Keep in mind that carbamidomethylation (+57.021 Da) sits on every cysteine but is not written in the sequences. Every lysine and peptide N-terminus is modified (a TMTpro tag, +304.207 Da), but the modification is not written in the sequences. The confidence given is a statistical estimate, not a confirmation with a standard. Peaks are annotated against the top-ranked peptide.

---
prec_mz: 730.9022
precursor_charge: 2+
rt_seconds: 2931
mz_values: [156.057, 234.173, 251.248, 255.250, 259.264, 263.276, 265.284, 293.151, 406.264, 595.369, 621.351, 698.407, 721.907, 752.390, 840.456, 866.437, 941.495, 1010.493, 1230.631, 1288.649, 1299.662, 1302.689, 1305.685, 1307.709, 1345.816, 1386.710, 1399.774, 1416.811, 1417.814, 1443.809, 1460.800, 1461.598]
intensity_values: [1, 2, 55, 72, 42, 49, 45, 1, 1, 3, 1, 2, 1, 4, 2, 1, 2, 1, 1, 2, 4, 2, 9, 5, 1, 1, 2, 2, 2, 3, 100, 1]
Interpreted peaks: 595.37 -> y3, 840.46 -> y5, 941.50 -> y6, 406.26 -> b1, 621.35 -> b3, 752.39 -> b4, 866.44 -> b5, 1010.49 -> b7, 721.91 -> p-H2O 2+, 1460.80 -> p
Likeliest peptide: TNTMNGSK [90%]
Monoisotopic mass: 1459.7950 Da | Mass error: -3.5 ppm | Intensity explained: 28% | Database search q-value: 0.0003 | Residues the ladder does not order: G6-S7

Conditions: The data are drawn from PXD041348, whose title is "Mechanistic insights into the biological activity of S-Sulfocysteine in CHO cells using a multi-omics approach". Source organism: Cricetulus griseus. The sample: run type: fraction series; strain: CHO-K1 GS; material: cells; extract: tryptic peptides, high pH reversed-phase fraction; fraction: fraction 3. Enzyme: trypsin. Acquisition was done on timsTOF Pro.